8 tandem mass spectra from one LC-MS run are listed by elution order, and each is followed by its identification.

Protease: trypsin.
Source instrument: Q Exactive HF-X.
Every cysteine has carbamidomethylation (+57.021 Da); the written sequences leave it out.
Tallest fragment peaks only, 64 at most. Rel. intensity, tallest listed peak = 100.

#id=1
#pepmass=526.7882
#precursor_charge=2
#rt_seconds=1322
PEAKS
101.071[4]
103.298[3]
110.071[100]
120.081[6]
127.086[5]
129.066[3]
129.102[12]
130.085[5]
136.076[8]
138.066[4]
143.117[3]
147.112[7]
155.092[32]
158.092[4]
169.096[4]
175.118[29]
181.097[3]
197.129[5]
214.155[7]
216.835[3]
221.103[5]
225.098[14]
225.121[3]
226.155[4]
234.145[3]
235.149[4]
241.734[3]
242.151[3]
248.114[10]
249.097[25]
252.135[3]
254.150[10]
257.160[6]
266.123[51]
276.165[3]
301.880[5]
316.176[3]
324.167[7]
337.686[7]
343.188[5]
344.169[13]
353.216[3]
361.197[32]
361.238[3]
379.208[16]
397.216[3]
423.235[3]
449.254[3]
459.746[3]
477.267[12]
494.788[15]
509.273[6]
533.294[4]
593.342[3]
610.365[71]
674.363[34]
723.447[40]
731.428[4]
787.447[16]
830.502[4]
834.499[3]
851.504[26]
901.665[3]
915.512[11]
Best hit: HQIPAM(+15.99)LAR (confidence 0.95)
Error: +2.1 ppm
Share of listed intensity explained: 67%
Neutral mass: 1051.562 Da
Peak annotations: imm. Q at 101.071, imm. H at 110.071, y1-17 at 158.092, PA internal at 169.096, y1 at 175.118, QI-28 internal at 214.155, QI internal at 242.151, b2-18 at 248.114, b2-17 at 249.097, b2 at 266.123, y6^2 at 337.686, b3-18 at 361.197, b3 at 379.208, parent-64^2 at 494.788, y6-64 at 610.365, y6 at 674.363, y7-64 at 723.447, y7 at 787.447, y8-64 at 851.504, y8 at 915.512

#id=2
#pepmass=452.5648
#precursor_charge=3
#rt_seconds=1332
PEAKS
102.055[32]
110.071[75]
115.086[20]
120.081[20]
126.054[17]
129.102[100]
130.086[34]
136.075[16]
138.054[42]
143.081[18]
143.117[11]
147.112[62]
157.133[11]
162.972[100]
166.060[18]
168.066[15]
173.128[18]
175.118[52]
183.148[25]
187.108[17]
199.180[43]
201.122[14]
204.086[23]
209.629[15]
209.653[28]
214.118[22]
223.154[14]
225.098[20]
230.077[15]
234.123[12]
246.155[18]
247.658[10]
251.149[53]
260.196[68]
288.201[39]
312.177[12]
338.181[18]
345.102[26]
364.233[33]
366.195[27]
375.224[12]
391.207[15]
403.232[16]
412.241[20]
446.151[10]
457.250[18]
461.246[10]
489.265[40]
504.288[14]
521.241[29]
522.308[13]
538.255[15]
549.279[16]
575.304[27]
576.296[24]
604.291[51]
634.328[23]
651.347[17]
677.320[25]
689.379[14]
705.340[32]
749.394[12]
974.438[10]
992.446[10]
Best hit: ILHSAETDNDLK (confidence 0.95)
Error: -0.2 ppm
Share of listed intensity explained: 42%
Neutral mass: 1354.673 Da
Peak annotations: imm. E at 102.055, imm. H at 110.071, y1-18 at 129.102, y1-17 at 130.086, y1 at 147.112, a2 at 199.180, y2 at 260.196, LHS internal at 338.181, DND internal at 345.102, b3 at 364.233, y3 at 375.224, TDND internal at 446.151, y4 at 489.265, b5-18 at 504.288, b5 at 522.308, y5 at 604.291, b6 at 651.347, y6 at 705.340, y9-18 at 974.438, y9 at 992.446

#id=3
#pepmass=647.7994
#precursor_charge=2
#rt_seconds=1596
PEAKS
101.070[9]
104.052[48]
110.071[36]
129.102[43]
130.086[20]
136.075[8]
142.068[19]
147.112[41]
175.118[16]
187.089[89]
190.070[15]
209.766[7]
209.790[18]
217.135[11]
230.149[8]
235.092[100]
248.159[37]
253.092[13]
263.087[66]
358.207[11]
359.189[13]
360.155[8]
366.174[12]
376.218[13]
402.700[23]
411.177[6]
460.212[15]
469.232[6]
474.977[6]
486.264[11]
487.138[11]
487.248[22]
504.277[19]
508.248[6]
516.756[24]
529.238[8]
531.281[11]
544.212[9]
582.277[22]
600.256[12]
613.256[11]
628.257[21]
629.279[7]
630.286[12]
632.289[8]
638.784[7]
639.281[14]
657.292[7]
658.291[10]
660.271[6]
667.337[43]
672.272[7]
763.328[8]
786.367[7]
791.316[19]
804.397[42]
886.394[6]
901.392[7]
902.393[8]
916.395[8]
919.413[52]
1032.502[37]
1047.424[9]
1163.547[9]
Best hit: MMLDHYQQTK (confidence 0.99)
Error: -0.3 ppm
Share of listed intensity explained: 75%
Neutral mass: 1293.584 Da
Peak annotations: imm. Q at 101.070, imm. M at 104.052, imm. H at 110.071, y1-18 at 129.102, y1-17 at 130.086, imm. Y at 136.075, y1 at 147.112, y2-18 at 230.149, a2 at 235.092, y2 at 248.159, DH internal at 253.092, b2 at 263.087, y3-18 at 358.207, y3-17 at 359.189, MLD internal at 360.155, LDH internal at 366.174, y3 at 376.218, y6^2 at 402.700, y7^2 at 460.212, y4-18 at 486.264, y4-17 at 487.248, y4 at 504.277, y8-17^2 at 508.248, y8^2 at 516.756, LDHY internal at 529.238, DHYQ internal at 544.212, y9^2 at 582.277, a5 at 600.256, b5 at 628.257, parent-18^2 at 638.784, parent-17^2 at 639.281, y5 at 667.337, a6 at 763.328, b6 at 791.316, y6 at 804.397, y7-17 at 902.393, y7 at 919.413, y8 at 1032.502, b8 at 1047.424, y9 at 1163.547

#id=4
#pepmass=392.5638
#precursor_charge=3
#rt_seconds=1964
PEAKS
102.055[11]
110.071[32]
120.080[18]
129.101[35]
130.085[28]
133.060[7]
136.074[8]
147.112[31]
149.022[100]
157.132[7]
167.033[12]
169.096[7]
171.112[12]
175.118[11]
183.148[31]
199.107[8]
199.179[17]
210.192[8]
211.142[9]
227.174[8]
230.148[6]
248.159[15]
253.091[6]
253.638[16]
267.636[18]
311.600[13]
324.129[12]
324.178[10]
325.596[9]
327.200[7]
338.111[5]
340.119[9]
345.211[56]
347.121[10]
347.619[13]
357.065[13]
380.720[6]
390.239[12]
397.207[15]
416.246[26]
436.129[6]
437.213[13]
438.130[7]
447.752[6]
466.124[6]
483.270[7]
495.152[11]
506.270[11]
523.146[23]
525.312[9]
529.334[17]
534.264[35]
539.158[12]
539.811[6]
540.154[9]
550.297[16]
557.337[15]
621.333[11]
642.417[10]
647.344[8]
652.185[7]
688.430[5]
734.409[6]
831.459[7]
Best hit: PLADHLLAPTK (confidence 0.90)
Error: -1.2 ppm
Share of listed intensity explained: 56%
Neutral mass: 1174.670 Da
Peak annotations: imm. H at 110.071, y1-18 at 129.101, y1-17 at 130.085, y1 at 147.112, AP internal at 169.096, PT-28 internal at 171.112, a2 at 183.148, PT internal at 199.107, LL-28 internal at 199.179, b2 at 211.142, LL internal at 227.174, y2-18 at 230.148, y2 at 248.159, DH internal at 253.091, b5^2 at 267.636, ADH internal at 324.129, b6^2 at 324.178, y3-18 at 327.200, y3 at 345.211, b7^2 at 380.720, y7^2 at 390.239, b4 at 397.207, y4 at 416.246, LADH internal at 437.213, y8^2 at 447.752, y9^2 at 483.270, a5 at 506.270, y5 at 529.334, b5 at 534.264, y10^2 at 539.811, y6 at 642.417, b6 at 647.344, b8 at 831.459

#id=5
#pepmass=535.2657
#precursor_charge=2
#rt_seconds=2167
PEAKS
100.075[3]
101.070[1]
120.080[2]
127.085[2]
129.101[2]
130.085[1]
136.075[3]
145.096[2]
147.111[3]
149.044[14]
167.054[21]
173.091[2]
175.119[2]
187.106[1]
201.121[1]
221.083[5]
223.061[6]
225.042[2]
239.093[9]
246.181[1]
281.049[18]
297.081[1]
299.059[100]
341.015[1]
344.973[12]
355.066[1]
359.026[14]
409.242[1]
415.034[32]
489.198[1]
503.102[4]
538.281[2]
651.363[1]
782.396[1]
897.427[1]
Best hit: ATDMIEYVK (confidence 0.90)
Error: +0.7 ppm
Share of listed intensity explained: 8%
Neutral mass: 1068.517 Da
Peak annotations: y1-18 at 129.101, y1-17 at 130.085, imm. Y at 136.075, a2 at 145.096, y1 at 147.111, b2 at 173.091, y2 at 246.181, y3 at 409.242, y4 at 538.281, y5 at 651.363, y6 at 782.396, y7 at 897.427

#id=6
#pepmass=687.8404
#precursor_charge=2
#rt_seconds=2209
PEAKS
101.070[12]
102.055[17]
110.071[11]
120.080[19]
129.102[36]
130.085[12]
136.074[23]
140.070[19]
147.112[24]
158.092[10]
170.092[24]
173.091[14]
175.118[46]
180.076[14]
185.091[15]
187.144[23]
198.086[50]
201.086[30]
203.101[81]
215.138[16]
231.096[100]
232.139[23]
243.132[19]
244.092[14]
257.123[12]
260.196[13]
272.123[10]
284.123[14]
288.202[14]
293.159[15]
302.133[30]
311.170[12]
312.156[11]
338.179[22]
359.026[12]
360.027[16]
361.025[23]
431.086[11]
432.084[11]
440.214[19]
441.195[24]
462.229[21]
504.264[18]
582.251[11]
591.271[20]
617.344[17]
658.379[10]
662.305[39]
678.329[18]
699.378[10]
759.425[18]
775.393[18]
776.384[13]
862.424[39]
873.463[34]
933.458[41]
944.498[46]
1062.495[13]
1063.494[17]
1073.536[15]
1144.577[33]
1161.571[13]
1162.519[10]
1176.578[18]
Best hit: TEAEANAALDELK (confidence 0.99)
Error: -0.9 ppm
Share of listed intensity explained: 37%
Neutral mass: 1373.666 Da
Peak annotations: imm. E at 102.055, y1-18 at 129.102, y1-17 at 130.085, y1 at 147.112, a2 at 203.101, b2 at 231.096, ANA internal at 257.123, y2 at 260.196, AEA internal at 272.123, b3-18 at 284.123, b3 at 302.133, y4 at 504.264, y5 at 617.344, y7 at 759.425, y8 at 873.463, y9 at 944.498, y10 at 1073.536, y11 at 1144.577

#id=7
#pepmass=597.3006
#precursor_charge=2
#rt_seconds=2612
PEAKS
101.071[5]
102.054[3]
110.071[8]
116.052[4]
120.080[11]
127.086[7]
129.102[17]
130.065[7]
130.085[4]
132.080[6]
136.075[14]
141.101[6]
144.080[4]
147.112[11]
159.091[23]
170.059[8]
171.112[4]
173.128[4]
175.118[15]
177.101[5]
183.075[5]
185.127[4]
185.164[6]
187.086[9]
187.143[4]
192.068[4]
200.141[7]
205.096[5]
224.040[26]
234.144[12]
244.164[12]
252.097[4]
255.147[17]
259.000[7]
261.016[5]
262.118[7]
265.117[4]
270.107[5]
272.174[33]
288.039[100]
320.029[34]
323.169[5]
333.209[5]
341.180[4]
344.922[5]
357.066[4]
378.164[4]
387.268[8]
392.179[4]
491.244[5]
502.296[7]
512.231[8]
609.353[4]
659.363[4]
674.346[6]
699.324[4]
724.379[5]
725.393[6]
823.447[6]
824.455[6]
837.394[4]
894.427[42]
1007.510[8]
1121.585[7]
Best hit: WIGYGDDLVR (confidence 0.99)
Error: -0.9 ppm
Share of listed intensity explained: 24%
Neutral mass: 1192.587 Da
Peak annotations: imm. Y at 136.075, imm. W at 159.091, y1 at 175.118, a2 at 272.174, y3 at 387.268, y4 at 502.296, y6 at 674.346, y8 at 894.427, y9 at 1007.510

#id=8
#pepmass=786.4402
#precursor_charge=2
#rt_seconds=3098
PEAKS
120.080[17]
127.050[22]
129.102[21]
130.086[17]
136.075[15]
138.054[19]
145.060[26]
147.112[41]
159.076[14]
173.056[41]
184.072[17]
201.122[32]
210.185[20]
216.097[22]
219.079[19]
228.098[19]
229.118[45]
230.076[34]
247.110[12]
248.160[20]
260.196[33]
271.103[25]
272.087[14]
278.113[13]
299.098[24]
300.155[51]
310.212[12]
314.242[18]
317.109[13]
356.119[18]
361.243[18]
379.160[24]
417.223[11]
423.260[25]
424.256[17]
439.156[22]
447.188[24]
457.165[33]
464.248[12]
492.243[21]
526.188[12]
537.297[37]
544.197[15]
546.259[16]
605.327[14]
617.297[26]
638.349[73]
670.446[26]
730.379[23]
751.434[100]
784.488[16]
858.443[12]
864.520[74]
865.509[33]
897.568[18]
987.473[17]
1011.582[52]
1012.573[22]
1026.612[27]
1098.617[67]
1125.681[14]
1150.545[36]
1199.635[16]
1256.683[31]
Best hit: DLAM(+15.99)VEINPLVITK (confidence 0.99)
Error: +1.2 ppm
Share of listed intensity explained: 25%
Neutral mass: 1570.866 Da
Peak annotations: y1-18 at 129.102, y1-17 at 130.086, y1 at 147.112, a2 at 201.122, b2 at 229.118, y2 at 248.160, b3 at 300.155, PLV internal at 310.212, y3 at 361.243, NPLV internal at 424.256, b4 at 447.188, b5 at 546.259, y6 at 670.446, y7 at 784.488, y8 at 897.568, y9 at 1026.612, y10 at 1125.681